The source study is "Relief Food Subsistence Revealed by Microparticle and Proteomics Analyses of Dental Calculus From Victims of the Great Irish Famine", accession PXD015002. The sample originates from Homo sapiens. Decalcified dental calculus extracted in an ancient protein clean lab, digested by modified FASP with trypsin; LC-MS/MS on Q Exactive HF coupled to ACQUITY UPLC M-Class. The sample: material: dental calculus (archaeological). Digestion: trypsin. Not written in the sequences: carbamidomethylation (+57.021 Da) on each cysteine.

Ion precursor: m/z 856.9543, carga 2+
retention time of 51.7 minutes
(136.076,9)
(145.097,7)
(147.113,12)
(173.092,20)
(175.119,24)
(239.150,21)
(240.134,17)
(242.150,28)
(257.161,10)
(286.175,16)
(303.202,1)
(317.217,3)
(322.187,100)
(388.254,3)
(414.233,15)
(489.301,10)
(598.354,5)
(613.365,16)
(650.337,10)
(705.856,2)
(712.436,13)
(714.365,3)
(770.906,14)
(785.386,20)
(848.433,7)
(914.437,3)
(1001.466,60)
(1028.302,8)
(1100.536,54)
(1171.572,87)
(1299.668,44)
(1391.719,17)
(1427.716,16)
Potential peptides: {"TAIQKAVSEGYKDFR": 0.99}
Modifications: none
Bond coverage: 10 of 14
Fragment annotation: y1 +R at 175.119; y2 +F at 322.187; y6 at 785.386; y7 +E at 914.437; y8 +S at 1001.466; y9 +V at 1100.536; y10 +A at 1171.572; y11 +K at 1299.668; y11^2+ at 650.337; y12 +Q at 1427.716; y12^2+ at 714.365; y13^2+ +I at 770.906; b2 +TA at 173.092; b3 +I at 286.175; b4 +Q at 414.233; b6 +KA at 613.365; b7 +V at 712.436; b13 at 1391.719; y12-NH3^2+ at 705.856; a2 at 145.097; precursor-NH3^2+ at 848.433; IQ internal at 242.150; QK internal at 257.161; imm(Y) at 136.076